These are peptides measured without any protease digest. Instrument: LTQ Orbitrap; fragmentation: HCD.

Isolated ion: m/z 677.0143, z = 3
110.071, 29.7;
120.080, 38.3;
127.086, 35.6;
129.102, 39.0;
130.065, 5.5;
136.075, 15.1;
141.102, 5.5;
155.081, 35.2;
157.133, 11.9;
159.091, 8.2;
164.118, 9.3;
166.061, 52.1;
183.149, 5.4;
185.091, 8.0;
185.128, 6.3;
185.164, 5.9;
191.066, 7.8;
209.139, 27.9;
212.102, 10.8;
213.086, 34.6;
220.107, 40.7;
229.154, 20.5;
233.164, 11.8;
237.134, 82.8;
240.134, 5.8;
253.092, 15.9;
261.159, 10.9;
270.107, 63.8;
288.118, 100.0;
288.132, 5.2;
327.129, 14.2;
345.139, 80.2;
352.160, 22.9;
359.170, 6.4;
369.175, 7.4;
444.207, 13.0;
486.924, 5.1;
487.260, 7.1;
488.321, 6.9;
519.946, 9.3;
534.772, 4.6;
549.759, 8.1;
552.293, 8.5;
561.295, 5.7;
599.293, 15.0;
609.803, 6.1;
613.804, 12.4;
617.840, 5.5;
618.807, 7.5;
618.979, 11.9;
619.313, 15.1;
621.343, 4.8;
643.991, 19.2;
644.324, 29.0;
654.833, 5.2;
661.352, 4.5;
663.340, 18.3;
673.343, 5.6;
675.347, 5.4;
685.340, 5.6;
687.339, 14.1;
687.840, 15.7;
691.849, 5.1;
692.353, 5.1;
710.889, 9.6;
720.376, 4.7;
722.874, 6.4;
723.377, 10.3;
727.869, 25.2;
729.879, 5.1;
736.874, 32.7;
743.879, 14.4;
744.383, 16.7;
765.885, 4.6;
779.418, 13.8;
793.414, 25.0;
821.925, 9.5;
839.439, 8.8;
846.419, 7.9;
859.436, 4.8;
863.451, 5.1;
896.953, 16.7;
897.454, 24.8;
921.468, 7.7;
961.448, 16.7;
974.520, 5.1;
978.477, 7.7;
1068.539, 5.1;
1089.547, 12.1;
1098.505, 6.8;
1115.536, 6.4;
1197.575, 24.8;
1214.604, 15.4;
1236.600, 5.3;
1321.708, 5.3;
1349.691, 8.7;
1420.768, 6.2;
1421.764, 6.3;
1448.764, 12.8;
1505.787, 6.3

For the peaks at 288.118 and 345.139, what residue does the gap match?
The residue mass of glycine (G) is 57.021, which matches the gap of 57.021.

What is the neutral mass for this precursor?
Applying (m/z − 1.00728) × 3 yields 2028.021 Da.

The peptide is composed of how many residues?
The peptide has 17 residues.

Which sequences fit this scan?
VHDIRWNFEKFLVGPDG
Reliability: confident

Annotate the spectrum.
191.066: y2, 288.118: y3, 345.139: y4, 444.207: y5, 839.439: y14++, 896.953: y15++, 643.991: y16+++, 237.134: b2, 352.160: b3, 621.343: b5, 921.468: b7, 1068.539: b8, 534.772: b8++, 1197.575: b9, 599.293: b9++, 663.340: b10++, 736.874: b11++, 793.414: b12++, 270.107: y3-H2O, 327.129: y4-H2O, 727.869: b11-H2O++, 209.139: a2, 127.086: GP-CO internal, 155.081: GP internal, 185.091: PD-CO internal, 213.086: PD internal, 233.164: FL-CO internal, 253.092: HD internal, 261.159: FL internal, 369.175: VGPD internal, 488.321: KFLV internal, 110.071: H immonium, 120.080: F immonium, 159.091: W immonium, 644.324: y16+++ M+1, 897.454: y15++ M+1